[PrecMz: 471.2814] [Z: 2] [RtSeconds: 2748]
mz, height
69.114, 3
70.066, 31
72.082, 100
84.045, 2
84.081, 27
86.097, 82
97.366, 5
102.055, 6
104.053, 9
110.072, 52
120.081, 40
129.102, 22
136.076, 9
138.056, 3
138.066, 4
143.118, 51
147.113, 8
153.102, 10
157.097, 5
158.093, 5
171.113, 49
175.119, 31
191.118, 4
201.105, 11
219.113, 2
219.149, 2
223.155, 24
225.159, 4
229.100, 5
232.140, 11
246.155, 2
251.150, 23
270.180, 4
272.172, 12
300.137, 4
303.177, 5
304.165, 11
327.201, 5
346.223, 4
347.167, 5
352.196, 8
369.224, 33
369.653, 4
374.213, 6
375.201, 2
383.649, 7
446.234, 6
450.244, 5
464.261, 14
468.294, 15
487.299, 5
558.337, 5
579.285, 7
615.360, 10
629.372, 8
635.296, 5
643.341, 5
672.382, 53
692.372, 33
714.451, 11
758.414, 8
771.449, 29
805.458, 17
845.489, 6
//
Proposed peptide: AVVGFVPPR
How sure: very strong
PTMs: none | Error: -1.3 ppm | Share of listed intensity explained: 53% | Measured neutral mass: 940.548 Da | Order taken from the database: A1-V2
What each peak is:
y1 175.119
y2 272.172
y3 369.224
y4 468.294
y5 615.360
y6 672.382
y7 771.449
b2 171.113
b3 270.180
b4 327.201
y1-NH3 158.093
y3-NH3 352.196
b2-H2O 153.102
a2 143.118
VG-CO internal 129.102
VG internal 157.097
VGF internal 304.165
imm(P) 70.066
imm(V) 72.082
imm(F) 120.081
Probable second peptide in the scan: HLLDFAAR [z=2] - y2 246.155, b2 251.150, y4 464.261, y5 579.285, y6 692.372, y7 805.458

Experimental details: The origin of the sample is Paracoccus denitrificans SD1. Sample details: material: cells. Digested with trypsin. Instrument used: Orbitrap Exploris 480. Fragmentation used: HCD.